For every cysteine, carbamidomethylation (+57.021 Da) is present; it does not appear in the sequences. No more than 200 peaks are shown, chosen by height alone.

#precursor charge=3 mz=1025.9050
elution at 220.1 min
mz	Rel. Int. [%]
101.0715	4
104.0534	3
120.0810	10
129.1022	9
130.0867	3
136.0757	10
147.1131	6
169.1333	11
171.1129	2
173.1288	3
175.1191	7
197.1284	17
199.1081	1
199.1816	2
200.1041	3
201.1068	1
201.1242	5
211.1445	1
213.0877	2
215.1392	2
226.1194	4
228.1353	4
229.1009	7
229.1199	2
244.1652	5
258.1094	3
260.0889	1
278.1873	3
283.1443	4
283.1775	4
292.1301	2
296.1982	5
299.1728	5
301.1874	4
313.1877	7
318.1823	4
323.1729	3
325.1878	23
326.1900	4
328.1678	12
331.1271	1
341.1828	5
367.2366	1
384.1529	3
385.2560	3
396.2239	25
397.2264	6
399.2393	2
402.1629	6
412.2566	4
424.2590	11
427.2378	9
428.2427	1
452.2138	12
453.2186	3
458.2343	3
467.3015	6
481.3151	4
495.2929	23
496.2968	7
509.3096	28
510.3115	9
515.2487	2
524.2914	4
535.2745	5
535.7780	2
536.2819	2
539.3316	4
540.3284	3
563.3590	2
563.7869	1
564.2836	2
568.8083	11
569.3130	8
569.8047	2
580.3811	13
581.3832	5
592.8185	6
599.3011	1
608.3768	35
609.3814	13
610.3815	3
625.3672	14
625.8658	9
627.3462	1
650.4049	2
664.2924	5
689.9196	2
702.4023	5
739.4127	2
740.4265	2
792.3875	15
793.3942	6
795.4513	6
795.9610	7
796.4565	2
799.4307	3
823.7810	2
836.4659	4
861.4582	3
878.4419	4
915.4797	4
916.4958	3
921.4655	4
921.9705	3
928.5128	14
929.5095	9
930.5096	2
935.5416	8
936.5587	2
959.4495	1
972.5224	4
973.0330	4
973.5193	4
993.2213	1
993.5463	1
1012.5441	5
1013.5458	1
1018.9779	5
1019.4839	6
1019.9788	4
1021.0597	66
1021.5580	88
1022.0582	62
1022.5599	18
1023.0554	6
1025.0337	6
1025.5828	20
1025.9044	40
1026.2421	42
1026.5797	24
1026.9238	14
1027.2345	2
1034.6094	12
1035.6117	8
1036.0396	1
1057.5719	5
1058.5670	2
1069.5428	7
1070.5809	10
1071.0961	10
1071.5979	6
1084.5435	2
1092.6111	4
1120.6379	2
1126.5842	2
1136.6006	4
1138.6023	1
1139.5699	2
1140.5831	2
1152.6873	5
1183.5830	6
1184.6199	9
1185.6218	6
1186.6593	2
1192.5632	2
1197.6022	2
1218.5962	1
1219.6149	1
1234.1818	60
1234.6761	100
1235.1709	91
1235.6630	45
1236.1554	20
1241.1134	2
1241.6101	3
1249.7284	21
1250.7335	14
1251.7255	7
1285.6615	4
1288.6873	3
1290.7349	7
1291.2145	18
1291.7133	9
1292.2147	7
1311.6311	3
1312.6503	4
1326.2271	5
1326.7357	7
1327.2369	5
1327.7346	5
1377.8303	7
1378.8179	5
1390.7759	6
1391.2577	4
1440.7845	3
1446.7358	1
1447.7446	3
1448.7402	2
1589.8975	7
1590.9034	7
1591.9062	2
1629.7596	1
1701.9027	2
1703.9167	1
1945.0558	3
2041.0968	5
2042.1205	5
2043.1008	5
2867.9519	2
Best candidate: VPVQALPMVVPPQEPDKPPANVATTLPIR at M+1 (prob. 0.90)
Formula: C140H232N36O39S | Calculated mass: 3073.6998 Da | Intensity explained: 62% | Species: Homo sapiens | Precursor neutral mass: 3074.693 Da (M+1 peak)
Explained peaks: Q immonium = 101.0715, M immonium = 104.0534, a(2) = 169.1333, y(1) = 175.1191, b(2) = 197.1284, b(3)-H2O = 278.1873, b(3) = 296.1982, VQA internal = 299.1728, QAL internal = 313.1877, PPQ internal = 323.1729, PVQ internal = 325.1878, PVQ internal 13C = 326.1900, PMV internal = 328.1678, PDK internal = 341.1828, y(3) = 385.2560, PVQA internal = 396.2239, PVQA internal 13C = 397.2264, VQAL internal = 412.2566, b(4) = 424.2590, PMVV internal = 427.2378, PMVV internal 13C = 428.2427, PPQE internal = 452.2138, PPQE internal 13C = 453.2186, a(5) = 467.3015, y(4)-NH3 = 481.3151, b(5) = 495.2929, b(5) 13C = 496.2968, PVQAL internal = 509.3096, PVQAL internal 13C = 510.3115, PMVVP internal = 524.2914, a(6) = 580.3811, a(6) 13C = 581.3832, b(6) = 608.3768, b(6) 13C = 609.3814, b(6) 13C2 = 610.3815, y(12)²⁺ = 625.3672, y(12)²⁺ 13C = 625.8658, PPQEPD internal = 664.2924, y(15)²⁺ = 795.4513, b(8) = 836.4659, y(17)-NH3²⁺ = 915.4797, b(9) = 935.5416, y(18)²⁺ = 972.5224, y(19)-NH3²⁺ = 1012.5441, y(19)²⁺ = 1021.0597, y(19)²⁺ 13C = 1021.5580, y(19)²⁺ 13C2 = 1022.0582, y(19)²⁺ 13C3 = 1022.5599, b(10) = 1034.6094, b(10) 13C = 1035.6117, y(20)²⁺ = 1070.5809, y(11) = 1152.6873, y(23)²⁺ = 1234.1818, y(23)²⁺ 13C = 1234.6761, y(23)²⁺ 13C2 = 1235.1709, y(23)²⁺ 13C3 = 1235.6630, y(12) = 1249.7284, y(12) 13C = 1250.7335, y(24)²⁺ = 1290.7349, y(25)²⁺ = 1326.2271, y(25)²⁺ 13C = 1326.7357, y(25)²⁺ 13C2 = 1327.2369, y(25)²⁺ 13C3 = 1327.7346, y(13) = 1377.8303, y(15) = 1589.8975, y(15) 13C = 1590.9034, y(15) 13C2 = 1591.9062, y(16)-NH3 = 1701.9027, y(19) = 2041.0968

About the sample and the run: The origin of the sample is Homo sapiens. Experimental condition: material: cell line; strain: A2780. Enzyme: trypsin. Fragmentation mode: HCD.